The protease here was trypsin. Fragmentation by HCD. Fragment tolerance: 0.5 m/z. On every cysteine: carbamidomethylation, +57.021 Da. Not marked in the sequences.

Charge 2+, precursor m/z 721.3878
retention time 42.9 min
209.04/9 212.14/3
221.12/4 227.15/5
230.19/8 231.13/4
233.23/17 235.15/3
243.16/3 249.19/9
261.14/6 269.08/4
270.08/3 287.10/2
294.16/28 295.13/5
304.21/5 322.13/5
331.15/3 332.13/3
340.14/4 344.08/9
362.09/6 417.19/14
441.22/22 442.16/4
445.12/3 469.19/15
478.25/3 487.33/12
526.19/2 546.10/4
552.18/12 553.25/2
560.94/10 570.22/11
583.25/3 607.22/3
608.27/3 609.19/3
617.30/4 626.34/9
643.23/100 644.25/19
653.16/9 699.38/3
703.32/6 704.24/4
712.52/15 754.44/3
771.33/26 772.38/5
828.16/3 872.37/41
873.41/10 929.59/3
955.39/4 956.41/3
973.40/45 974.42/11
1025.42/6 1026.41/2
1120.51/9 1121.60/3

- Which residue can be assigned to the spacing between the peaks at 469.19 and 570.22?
  The peaks are 101.03 apart, matching threonine (T) with residue mass 101.05.

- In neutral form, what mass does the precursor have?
  With 1.00728 as the proton mass, (m/z − 1.00728) × 2 = 1440.761 Da.

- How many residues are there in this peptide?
  The peptide is 12 residues long.

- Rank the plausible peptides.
  * [-17.0265]-QPLFTTKPELER (high)

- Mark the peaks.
  y3 (417.19), y4 (546.10), y5 (643.23), y6 (771.33), y7 (872.37), y8 (973.40), y8^2 (487.33), y9 (1120.51), y10^2 (617.30), b2 (209.04), b3 (322.13), b4 (469.19), b5 (570.22), b9 (1025.42), y2-NH3 (287.10), y8-H2O (955.39), b5-H2O (552.18), b6-H2O (653.16), a3 (294.16), a4 (441.22), y9^2 or b10-H2O^2 (560.94), precursor-H2O^2 (712.52), y5 13C (644.25), y6 13C (772.38), y7 13C (873.41), y8 13C (974.42), b9 13C (1026.41)

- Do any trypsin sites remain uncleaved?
  Missed sites: 0.

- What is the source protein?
  Anti-sigma F factor (spoIIAB, P10728), residues 94 to 105.